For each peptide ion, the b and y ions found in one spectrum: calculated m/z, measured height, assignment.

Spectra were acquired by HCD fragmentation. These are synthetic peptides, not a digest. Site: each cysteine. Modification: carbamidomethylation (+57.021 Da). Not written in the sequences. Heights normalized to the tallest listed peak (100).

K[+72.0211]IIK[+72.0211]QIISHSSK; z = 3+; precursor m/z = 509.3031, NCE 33
147.113 76 y1
234.145 9 y2
314.207 97 b2
321.177 45 y3
329.680 10 y6^2+
378.237 14 b5^2+
427.292 60 b3
458.236 29 y4
545.268 100 y5
550.309 32 y9^2+
606.851 37 y10^2+
627.408 41 b4
658.352 95 y6
755.466 46 b5
771.436 62 y7
868.550 11 b6
899.495 28 y8
1099.611 17 y9

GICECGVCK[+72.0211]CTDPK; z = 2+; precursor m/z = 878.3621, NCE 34
147.113 20 y1
171.113 13 b2
244.166 100 y2
460.186 6 b4
460.240 6 y4

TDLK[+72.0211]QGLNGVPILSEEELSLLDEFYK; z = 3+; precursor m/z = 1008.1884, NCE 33
147.113 100 y1
217.082 23 b2
310.176 58 y2
330.166 31 b3
358.185 21 b6^2+
457.245 28 y3
500.259 16 b9^2+
530.282 22 b4
586.287 38 y4
701.314 49 y5
814.398 40 y6
828.446 17 b7
927.482 38 y7
942.489 15 b8
999.511 43 b9
1014.514 62 y8
1098.579 20 b10
1127.598 33 y9
1256.641 16 y10
1385.683 29 y11
1601.758 21 y13
1637.875 25 b15

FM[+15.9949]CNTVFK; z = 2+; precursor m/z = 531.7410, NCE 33
147.113 81 y1
294.181 100 y2
393.250 27 y3
608.340 14 y5

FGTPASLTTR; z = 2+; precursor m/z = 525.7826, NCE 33
175.119 12 y1
205.097 25 b2
276.167 2 y2
306.145 8 b3
373.214 52 y7^2+
377.214 9 y3
403.198 1 b4
423.738 5 y8^2+
452.248 1 y9^2+
474.235 1 b5
490.298 8 y4
577.330 47 y5
648.367 42 y6
745.420 100 y7
846.468 4 y8
903.489 13 y9

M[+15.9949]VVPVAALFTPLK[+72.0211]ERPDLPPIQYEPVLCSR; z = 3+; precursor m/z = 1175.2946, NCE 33
175.119 10 y1
247.111 66 b2
346.180 100 b3
443.232 3 b4
542.301 3 b5

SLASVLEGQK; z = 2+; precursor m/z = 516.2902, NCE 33
147.113 67 y1
201.123 80 b2
272.160 10 b3
275.171 5 y2
332.193 30 y3
359.193 5 b4
416.232 5 y8^2+
458.261 3 b5
461.235 22 y4
472.774 4 y9^2+
574.320 32 y5
673.388 13 y6
760.420 49 y7
831.457 100 y8

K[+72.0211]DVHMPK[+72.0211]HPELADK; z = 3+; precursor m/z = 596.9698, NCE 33
147.113 52 y1
262.140 19 y2
316.150 34 b2
333.177 12 y3
336.682 33 y6^2+
405.211 13 y7^2+
415.219 17 b3
446.261 24 y4
490.747 9 b7^2+
505.269 3 y8^2+
552.278 34 b4
553.796 29 y9^2+
559.277 23 b8^2+
575.304 11 y5
619.316 17 y10^2+
672.356 100 y6
683.318 59 b5
687.845 14 y11^2+
728.866 14 b11^2+
737.380 6 y12^2+
764.385 12 b12^2+
780.371 6 b6
794.893 8 y13^2+
809.415 16 y7
821.898 28 b13^2+
980.487 58 b7
1009.531 5 y8
1106.584 38 y9
1117.546 24 b8
1237.625 5 y10

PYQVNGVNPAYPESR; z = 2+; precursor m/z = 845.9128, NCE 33
175.119 13 y1
261.123 44 b2
262.151 33 y2
389.182 92 b3
391.194 5 y3
467.225 2 y8^2+
488.246 100 y4
488.250 100 b4
602.291 6 y11^2+
602.293 6 b5
651.310 18 y5
659.315 6 b6
722.347 5 y6
758.383 4 b7
819.400 76 y7
872.426 5 b8
933.442 58 y8
1032.511 15 y9
1089.532 42 y10
1203.575 78 y11
1203.579 78 b11
1302.644 43 y12
1430.702 17 y13
1593.766 5 y14

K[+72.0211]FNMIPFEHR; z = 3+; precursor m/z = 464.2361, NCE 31
156.593 1 y2^2+
175.119 24 y1
221.114 2 y3^2+
312.178 25 y2
343.174 21 y5^2+
348.192 21 b2
353.683 1 b5^2+
441.220 11 y3
462.235 68 b3
475.744 1 b7^2+
522.258 1 y8^2+
540.265 1 b8^2+
588.289 16 y4
593.275 31 b4
685.342 100 y5
706.359 4 b5
798.426 2 y6